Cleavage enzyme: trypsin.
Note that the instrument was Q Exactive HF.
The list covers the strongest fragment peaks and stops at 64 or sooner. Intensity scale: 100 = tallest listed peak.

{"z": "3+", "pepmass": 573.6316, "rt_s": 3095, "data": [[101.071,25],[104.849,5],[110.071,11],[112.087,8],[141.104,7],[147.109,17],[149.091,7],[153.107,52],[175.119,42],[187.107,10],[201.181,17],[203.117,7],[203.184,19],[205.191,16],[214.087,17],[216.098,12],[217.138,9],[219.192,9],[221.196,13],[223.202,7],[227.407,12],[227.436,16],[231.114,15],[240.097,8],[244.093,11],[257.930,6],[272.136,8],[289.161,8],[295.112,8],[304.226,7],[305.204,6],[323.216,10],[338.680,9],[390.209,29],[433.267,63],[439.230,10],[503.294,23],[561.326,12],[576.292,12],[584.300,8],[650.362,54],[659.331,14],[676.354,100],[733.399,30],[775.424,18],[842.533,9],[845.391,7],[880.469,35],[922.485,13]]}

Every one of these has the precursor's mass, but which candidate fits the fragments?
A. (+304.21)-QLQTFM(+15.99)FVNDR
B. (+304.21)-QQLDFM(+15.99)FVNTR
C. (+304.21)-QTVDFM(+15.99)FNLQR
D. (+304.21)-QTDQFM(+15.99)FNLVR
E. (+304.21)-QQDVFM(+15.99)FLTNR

E fits best. Looking at matched b and y ions, we get 2 for A, 4 for B, 2 for C, 2 for D and 10 for E.

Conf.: 0.99
Peaks accounted for:
y1 175.119
y2 289.161
y3 390.209
y4 503.294
y5 650.362
b1 433.267
b2 561.326
b3 676.354
b4 775.424
b5 922.485
y2-17 272.136
y6-64 733.399
y7-64 880.469
b3-17 659.331
TN internal 216.098
QD internal 244.093
FM(+15.99) internal 295.112
immonium Q 101.071
immonium R-17 112.087